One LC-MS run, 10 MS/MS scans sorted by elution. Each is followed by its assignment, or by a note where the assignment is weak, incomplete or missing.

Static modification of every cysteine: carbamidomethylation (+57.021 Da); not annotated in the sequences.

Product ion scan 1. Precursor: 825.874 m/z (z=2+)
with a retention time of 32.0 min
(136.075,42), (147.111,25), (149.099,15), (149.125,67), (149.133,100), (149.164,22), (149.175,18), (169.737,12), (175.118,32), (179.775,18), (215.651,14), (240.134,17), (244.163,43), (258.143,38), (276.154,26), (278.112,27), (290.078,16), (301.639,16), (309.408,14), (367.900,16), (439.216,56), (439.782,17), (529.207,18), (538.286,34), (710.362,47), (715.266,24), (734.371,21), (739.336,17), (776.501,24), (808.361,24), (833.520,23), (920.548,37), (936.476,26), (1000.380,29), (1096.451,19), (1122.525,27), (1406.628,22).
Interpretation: CQ(-nh3)KEDANGNIVYEK, probability 0.75
Measured neutral mass: 1649.733 Da
Interpreted peaks:
136.075	imm(Y)
147.111	y1
258.143	y2-H2O
276.154	y2
439.216	y3
529.207	b4
538.286	y4
715.266	b6
936.476	y8
1000.380	b9
1096.451	b10-NH3
1122.525	y10

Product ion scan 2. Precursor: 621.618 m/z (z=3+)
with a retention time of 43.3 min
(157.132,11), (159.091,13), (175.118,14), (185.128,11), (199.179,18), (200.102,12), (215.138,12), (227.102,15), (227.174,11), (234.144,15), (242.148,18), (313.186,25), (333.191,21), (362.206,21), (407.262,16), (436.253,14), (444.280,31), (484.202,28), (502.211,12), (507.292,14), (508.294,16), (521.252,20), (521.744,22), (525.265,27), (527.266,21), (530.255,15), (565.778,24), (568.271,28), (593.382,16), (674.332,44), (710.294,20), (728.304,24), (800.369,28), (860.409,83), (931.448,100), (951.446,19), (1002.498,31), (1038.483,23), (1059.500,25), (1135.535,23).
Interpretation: EKEDPEPSTD(-h2o)GTYVWK, probability 0.15; alternatively EKEDPEPSTDGT(-h2o)YVWK, probability 0.10; alternatively EKEDPEPST(-h2o)DGTYVWK, probability 0.10
Measured neutral mass: 1861.832 Da
Interpreted peaks for the first candidate:
159.091	imm(W)
333.191	y2
484.202	b4-H2O
502.211	b4
568.271	y10²⁺
710.294	b6-H2O
728.304	b6
951.446	y8
1038.483	y9
1135.535	y10

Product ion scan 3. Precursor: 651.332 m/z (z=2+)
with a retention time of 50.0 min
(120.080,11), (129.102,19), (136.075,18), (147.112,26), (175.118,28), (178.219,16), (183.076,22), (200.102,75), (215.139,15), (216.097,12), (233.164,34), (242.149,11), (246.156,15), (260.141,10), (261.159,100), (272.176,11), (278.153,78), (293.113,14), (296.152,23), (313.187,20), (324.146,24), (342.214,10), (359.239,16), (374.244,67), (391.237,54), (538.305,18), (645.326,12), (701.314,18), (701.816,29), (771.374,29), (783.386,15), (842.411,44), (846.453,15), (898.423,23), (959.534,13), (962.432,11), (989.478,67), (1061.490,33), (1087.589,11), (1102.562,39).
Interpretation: AQIFANTVD(-h2o)NAR, probability 0.55; alternatively AQIFANT(-h2o)VDNAR, probability 0.30
Organism: Homo sapiens
Measured neutral mass: 1300.649 Da
Interpreted peaks for the first candidate:
120.080	imm(F)
175.118	y1
183.076	b2-NH3
200.102	b2
246.156	y2
313.187	b3
771.374	y7
842.411	y8
989.478	y9
1102.562	y10

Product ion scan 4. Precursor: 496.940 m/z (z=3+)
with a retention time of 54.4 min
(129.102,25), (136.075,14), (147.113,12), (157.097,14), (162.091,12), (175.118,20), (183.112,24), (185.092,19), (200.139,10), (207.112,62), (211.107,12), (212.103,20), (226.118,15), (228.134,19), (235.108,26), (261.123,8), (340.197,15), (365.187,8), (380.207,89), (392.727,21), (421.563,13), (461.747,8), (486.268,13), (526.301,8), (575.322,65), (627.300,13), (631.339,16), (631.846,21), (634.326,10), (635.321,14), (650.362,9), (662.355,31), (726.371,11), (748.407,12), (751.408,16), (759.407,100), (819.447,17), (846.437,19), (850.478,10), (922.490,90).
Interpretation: LNPNKPVVEWHR, probability 0.90
Bonds covered: 5 of 11
Organism: Homo sapiens
Measured neutral mass: 1487.798 Da
Order not fixed by the main ion series: L1-N2, P3-K5, P6-V7, E9-H11
Interpreted peaks:
175.118	y1
200.139	a2
211.107	b2-NH3
228.134	b2
340.197	int PNK
461.747	y7²⁺
627.300	y4
631.339	y10²⁺
631.846	y10²⁺ iso1
726.371	y5
922.490	y7

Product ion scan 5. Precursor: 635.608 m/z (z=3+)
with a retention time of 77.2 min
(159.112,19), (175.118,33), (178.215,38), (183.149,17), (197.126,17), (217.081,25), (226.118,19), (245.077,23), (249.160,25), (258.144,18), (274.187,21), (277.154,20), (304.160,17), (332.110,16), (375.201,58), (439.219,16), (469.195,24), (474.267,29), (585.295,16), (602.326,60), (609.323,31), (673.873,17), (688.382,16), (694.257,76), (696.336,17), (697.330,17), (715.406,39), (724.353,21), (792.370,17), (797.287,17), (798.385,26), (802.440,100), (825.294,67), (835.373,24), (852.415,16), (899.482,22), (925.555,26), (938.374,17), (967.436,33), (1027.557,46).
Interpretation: WN(-nh3)GHTDMIDQDGLYEK, probability 0.35
Measured neutral mass: 1903.802 Da
Interpreted peaks:
258.144	y2-H2O
439.219	y3
609.323	y5
694.257	b6
724.353	y6
825.294	b7
835.373	y7-NH3
852.415	y7
938.374	b8
967.436	y8

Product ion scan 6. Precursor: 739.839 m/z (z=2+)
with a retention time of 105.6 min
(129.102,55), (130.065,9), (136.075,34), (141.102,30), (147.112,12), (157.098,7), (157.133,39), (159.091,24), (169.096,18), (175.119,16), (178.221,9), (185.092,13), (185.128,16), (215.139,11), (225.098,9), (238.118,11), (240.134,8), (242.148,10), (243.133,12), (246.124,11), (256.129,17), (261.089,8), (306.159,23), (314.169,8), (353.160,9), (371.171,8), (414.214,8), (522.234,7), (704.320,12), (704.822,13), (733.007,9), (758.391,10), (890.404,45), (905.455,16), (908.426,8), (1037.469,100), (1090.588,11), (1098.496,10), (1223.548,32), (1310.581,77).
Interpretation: APSWFD(-h2o)TGLSEMR, probability 0.55; alternatively APSWFDT(-h2o)GLSEMR, probability 0.35
Organism: Homo sapiens
Measured neutral mass: 1477.663 Da
Interpreted peaks for the first candidate:
141.102	a2
157.098	int PS-CO
159.091	imm(W)
169.096	b2
175.119	y1
185.092	int PS
238.118	b3-H2O
256.129	b3
261.089	int EM
306.159	y2
353.160	int PSW-H2O
371.171	int PSW
522.234	y4
704.320	y12²⁺
704.822	y12²⁺ iso1
890.404	y8
1037.469	y9
1223.548	y10
1310.581	y11

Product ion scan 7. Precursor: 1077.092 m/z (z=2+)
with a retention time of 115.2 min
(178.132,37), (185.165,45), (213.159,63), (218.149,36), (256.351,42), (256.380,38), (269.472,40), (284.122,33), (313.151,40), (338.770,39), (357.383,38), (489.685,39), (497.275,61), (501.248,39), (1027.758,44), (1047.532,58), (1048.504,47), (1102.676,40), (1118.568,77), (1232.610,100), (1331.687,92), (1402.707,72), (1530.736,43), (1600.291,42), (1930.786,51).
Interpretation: LVIPNTLAVNAAQDSTDLVAK, probability 0.90
Bonds covered: 7 of 20
Organism: Homo sapiens
Measured neutral mass: 2152.169 Da
Order not fixed by the main ion series: L1-V2, I3-L7, A12-V19, A20-K21
Interpreted peaks:
185.165	a2
213.159	b2
218.149	y2
313.151	int PNT
497.275	int PNTLA
1047.532	y10
1118.568	y11
1232.610	y12
1331.687	y13
1402.707	y14

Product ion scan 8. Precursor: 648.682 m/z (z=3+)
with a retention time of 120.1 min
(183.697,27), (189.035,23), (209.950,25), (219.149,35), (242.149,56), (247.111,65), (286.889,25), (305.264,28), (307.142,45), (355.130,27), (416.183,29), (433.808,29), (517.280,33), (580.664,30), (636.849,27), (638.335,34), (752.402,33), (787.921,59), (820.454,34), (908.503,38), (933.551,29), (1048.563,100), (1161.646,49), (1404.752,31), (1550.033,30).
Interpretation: GALQAVDQLS(fo)LFRPLCK, probability 0.85
Bonds covered: 11 of 16
Organism: Homo sapiens
Measured neutral mass: 1943.024 Da
Order not fixed by the main ion series: G1-A2, D7-Q8, F12-R13, P14-L15, C16-K17
Interpreted peaks:
242.149	b3
307.142	y2
517.280	y4
636.849	y10-NH3²⁺
752.402	y12²⁺
787.921	y13²⁺
820.454	y6
908.503	y15²⁺
933.551	y7
1048.563	y8
1161.646	y9
1404.752	y11

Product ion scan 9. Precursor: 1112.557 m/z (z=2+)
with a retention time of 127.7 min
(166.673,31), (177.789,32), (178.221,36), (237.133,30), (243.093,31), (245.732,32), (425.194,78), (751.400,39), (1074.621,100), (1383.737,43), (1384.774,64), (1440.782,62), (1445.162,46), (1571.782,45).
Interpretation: WTHVEMGPPDPILGVTEAFK, probability 0.90
Bonds covered: 4 of 19
Organism: Homo sapiens
Measured neutral mass: 2223.099 Da
Order not fixed by the main ion series: W1-H3, V4-M6, G7-D10, P11-L13, G14-K20
Interpreted peaks:
237.133	int HV
425.194	b3
751.400	y7
1074.621	y10
1440.782	y14

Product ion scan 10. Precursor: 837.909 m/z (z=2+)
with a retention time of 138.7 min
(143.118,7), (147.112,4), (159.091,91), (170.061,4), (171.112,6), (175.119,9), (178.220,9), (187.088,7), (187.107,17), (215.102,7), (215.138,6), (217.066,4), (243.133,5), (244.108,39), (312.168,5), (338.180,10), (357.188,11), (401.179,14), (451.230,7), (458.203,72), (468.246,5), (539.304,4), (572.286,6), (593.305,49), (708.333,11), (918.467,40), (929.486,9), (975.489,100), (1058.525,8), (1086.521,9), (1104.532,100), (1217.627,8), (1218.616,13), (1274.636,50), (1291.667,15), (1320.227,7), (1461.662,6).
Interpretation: DVWGIEGPIDAAFT(fo)R, probability 0.85
Bonds covered: 10 of 14
Organism: Homo sapiens
Measured neutral mass: 1673.803 Da
Order not fixed by the main ion series: D1-V2, P8-I9, F13-T14
Interpreted peaks:
143.118	int GI-CO
159.091	imm(W)
171.112	int GI
175.119	y1
187.107	a2
215.102	b2
215.138	int IE-CO
243.133	int IE
244.108	int WG
401.179	b3
451.230	y3
458.203	b4
468.246	int PIDAA
593.305	y5
708.333	y6
918.467	y8
975.489	y9
1086.521	y10-H2O
1104.532	y10
1274.636	y12

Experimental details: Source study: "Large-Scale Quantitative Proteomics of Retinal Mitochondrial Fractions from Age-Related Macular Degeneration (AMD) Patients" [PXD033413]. organism=Homo sapiens. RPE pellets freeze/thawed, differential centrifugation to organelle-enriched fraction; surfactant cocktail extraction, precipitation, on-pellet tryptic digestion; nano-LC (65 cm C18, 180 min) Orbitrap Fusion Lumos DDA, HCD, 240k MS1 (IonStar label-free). Conditions of this sample: material: retinal pigment epithelium, organelle-enriched fraction; clinical group: no AMD (Minnesota Grading System stage 1). Cleaved with trypsin. Instrument used: Orbitrap Fusion Lumos.